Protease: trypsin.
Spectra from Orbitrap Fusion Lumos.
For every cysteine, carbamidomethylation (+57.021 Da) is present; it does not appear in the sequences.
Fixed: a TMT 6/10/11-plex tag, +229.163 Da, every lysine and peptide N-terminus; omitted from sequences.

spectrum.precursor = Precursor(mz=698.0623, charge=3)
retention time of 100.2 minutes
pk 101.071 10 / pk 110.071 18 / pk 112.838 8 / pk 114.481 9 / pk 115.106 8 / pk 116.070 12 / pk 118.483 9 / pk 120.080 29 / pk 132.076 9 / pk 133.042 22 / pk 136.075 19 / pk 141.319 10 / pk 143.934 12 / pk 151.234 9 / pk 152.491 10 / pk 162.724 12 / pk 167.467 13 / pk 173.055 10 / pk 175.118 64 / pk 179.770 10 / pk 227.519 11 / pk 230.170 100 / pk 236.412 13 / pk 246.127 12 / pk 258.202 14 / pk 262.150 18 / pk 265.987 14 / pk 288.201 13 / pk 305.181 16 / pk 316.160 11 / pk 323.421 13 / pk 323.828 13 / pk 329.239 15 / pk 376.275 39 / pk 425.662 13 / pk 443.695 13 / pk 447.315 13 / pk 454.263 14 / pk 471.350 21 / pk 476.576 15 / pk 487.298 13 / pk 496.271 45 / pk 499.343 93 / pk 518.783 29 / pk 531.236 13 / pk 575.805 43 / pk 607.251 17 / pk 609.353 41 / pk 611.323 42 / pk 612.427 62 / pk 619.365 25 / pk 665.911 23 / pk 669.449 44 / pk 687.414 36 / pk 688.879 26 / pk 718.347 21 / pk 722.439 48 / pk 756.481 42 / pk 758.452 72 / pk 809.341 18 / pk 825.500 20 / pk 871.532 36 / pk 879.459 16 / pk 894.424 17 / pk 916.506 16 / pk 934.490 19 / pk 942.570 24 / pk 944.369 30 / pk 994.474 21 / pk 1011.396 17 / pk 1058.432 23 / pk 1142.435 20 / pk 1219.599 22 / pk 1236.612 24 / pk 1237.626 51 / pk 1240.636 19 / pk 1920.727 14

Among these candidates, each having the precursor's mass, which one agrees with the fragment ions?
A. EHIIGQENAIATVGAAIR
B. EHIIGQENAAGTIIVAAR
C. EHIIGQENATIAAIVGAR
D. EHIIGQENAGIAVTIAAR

EHIIGQENAIATVGAAIR (A). Count the b and y ions that match: 15 for A, 11 for B, 11 for C and 11 for D.

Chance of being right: 99%
Peak identities: imm. Q 101.071; imm. H 110.071; y1 175.118; tag ion 230.170; y2 288.201; b3^2+ 305.181; b6^2+ 454.263; y5 487.298; b2 496.271; b7^2+ 518.783; b8^2+ 575.805; b3 609.353; b9^2+ 611.323; y7 687.414; b4 722.439; y8 758.452; y9 871.532; y10 942.570